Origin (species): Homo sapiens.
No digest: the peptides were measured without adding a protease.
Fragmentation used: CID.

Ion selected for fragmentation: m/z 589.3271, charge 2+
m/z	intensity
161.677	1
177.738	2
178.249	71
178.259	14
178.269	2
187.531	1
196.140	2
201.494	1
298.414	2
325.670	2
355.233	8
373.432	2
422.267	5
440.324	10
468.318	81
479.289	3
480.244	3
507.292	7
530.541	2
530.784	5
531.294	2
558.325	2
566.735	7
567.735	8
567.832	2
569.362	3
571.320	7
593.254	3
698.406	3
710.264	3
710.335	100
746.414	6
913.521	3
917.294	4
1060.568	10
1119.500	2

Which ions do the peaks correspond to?
| m/z | ion |
|---|---|
| 480.244 | y4 |
| 710.335 | y6 |
| 355.233 | b4 |
| 468.318 | b5 |
| 569.362 | b6 |
| 698.406 | b7 |
| 1060.568 | b10 |
| 440.324 | a5 |

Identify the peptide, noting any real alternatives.
1. AILGITESFQV (firm)

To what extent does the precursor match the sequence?
With a calculated m/z of 589.3268, the error comes to +0.5 ppm.